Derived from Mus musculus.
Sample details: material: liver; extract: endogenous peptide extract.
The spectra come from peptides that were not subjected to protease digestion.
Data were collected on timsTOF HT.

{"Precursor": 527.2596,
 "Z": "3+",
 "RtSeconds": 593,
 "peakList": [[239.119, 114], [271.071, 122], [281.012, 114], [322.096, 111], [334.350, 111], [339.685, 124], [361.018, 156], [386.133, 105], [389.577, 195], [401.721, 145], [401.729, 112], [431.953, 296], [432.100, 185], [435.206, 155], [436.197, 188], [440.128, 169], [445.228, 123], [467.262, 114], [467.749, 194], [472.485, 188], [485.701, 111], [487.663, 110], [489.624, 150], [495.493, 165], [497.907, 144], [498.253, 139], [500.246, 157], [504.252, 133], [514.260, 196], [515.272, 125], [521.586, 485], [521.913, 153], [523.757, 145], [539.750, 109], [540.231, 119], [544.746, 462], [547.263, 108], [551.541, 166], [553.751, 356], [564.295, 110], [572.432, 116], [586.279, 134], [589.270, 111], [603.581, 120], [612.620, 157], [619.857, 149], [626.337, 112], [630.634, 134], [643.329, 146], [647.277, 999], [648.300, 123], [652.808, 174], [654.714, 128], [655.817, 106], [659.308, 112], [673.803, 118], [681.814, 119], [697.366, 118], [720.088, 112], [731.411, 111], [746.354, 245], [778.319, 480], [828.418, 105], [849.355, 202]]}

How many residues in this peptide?
It has 14 residues.

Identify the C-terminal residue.
A (alanine).

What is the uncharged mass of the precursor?
1578.757 Da, where the mass equals 3 times (m/z − 1.00728).

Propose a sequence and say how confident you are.
RDYPDMAKEAGQKA
Confidence: 99%
Also possible: n/a

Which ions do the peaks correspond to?
y(8)++ at 401.721, b(3) at 435.206, p-NH3+++ at 521.586, b(9)-H2O++ at 544.746, b(9)++ at 553.751, y(6)-NH3 at 586.279, b(10)++ at 589.270, b(5) at 647.277, b(12)++ at 681.814, y(7) at 731.411, b(6) at 778.319, b(7) at 849.355

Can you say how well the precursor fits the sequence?
Compared with the calculated m/z (527.2560), the error amounts to +6.9 ppm.